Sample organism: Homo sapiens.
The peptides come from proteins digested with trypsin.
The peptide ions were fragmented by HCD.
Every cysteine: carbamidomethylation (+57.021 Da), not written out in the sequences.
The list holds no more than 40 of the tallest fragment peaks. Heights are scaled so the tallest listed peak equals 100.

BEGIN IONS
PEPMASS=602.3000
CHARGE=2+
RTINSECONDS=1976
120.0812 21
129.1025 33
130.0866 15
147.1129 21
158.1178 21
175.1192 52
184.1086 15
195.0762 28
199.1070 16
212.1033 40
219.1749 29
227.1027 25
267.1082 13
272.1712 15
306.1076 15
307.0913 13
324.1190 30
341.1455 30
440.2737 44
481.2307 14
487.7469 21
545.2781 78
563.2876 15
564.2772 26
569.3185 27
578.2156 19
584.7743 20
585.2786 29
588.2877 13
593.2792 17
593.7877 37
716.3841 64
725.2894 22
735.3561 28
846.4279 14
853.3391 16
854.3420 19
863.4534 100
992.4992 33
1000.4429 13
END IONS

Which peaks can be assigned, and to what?
120.0812	Imm-F
129.1025	y1-H2O
130.0866	y1-NH3
147.1129	y1
184.1086	a2
195.0762	b2-NH3
199.1070	int PE-CO
212.1033	b2
227.1027	int PE
267.1082	int EH
324.1190	b3-NH3
341.1455	b3
440.2737	y3
487.7469	y7-H2O++
545.2781	y8++
569.3185	y4
593.7877	parent-NH3++
716.3841	y5
846.4279	y6-NH3
863.4534	y6
992.4992	y7

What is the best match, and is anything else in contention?
NPEFFEHRK [99%]

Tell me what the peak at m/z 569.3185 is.
At m/z 569.3185 the ion is y4, which denotes the last 4 residues (EHRK), charge 1+.

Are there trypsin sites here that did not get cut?
No cut occurred after R8, so the count is 1.

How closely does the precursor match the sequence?
Calculated m/z: 602.2989; error: +1.8 ppm.